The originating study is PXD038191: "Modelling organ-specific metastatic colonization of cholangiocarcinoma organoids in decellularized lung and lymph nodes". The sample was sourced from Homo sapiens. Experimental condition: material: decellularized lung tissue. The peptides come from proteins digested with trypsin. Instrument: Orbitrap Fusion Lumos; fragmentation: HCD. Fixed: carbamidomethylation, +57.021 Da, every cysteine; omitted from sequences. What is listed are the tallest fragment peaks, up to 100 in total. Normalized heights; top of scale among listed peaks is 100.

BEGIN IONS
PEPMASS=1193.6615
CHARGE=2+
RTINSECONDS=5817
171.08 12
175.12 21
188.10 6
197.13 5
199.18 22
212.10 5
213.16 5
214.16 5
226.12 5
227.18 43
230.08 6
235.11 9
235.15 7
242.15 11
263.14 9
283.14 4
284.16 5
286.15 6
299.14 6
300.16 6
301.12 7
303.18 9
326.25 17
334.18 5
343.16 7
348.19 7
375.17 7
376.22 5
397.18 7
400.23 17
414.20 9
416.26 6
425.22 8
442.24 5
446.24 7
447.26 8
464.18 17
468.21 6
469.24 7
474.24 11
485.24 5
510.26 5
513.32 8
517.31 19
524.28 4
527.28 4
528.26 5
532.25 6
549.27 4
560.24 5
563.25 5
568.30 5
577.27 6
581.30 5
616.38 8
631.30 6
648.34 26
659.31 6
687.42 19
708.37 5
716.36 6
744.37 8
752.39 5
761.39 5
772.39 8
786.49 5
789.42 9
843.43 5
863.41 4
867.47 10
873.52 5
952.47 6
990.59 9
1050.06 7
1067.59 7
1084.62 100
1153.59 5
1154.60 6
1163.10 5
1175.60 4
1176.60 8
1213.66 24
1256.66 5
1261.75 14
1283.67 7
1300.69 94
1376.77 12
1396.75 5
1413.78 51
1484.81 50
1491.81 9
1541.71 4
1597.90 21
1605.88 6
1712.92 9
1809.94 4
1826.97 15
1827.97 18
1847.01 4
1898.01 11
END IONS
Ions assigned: 175.12 y1; 303.18 y2; 416.26 y3; 517.31 y4; 616.38 y5; 687.42 y6; 786.49 y7; 873.52 y8; 1084.62 y10; 1213.66 y11; 1300.69 y12; 1413.78 y13; 1484.81 y14; 1597.90 y15; 1712.92 y16; 1826.97 y17; 1898.01 y18; 227.18 b2; 326.25 b3; 789.42 b7; 286.15 y2-NH3; 1067.59 y10-NH3; 1283.67 y12-NH3; 1396.75 y13-NH3; 1809.94 y17-NH3; 772.39 b7-NH3; 199.18 a2; 212.10 internal-PN; 213.16 internal-LV; 214.16 internal-LQ-CO; 230.08 internal-ND; 235.11 internal-YA; 235.15 internal-VY-CO; 242.15 internal-LQ; 263.14 internal-VY; 299.14 internal-PNS; 300.16 internal-DLA; 301.12 internal-AND; 334.18 internal-VYA; 343.16 internal-NDL; 376.22 internal-LVY; 414.20 internal-ANDL; 447.26 internal-LVYA; 464.18 internal-YAND; 469.24 internal-PNSVA; 1827.97 y17 isotope
Match: ILVYANDLAISEPNSVAVTLQR - confident
Theoretical neutral mass: 2385.2904 Da | Explained intensity: 67% | Cleavages seen: 19 of 21 | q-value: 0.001 | Precursor neutral mass: 2385.308 Da